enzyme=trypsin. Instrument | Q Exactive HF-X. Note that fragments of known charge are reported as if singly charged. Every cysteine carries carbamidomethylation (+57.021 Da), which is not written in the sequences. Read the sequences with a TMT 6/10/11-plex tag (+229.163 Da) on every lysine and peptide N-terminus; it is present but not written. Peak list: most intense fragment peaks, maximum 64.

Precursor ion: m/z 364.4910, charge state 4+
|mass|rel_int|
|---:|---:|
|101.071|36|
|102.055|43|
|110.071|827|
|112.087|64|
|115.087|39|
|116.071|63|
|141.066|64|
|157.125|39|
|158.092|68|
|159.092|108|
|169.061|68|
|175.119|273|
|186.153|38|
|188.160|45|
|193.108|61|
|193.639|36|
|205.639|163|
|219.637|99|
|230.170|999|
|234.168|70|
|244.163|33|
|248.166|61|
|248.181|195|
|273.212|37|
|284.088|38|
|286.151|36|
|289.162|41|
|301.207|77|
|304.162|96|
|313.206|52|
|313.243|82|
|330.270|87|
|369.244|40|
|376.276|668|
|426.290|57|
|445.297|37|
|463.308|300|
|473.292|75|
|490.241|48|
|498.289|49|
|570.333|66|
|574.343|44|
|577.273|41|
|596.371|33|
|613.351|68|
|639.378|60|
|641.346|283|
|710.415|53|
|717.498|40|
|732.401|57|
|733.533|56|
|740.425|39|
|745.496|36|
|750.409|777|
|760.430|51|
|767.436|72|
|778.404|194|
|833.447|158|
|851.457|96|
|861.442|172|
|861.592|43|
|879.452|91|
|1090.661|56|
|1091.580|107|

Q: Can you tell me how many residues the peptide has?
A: It contains 7 residues.

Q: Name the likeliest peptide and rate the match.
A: AHGVQKK - 98%

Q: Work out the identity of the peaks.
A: [(376.276, "y1"), (733.533, "y2"), (861.592, "y3"), (301.207, "b1"), (219.637, "b2^2+"), (273.212, "a1"), (101.071, "immonium Q"), (110.071, "immonium H"), (230.170, "whole tag")]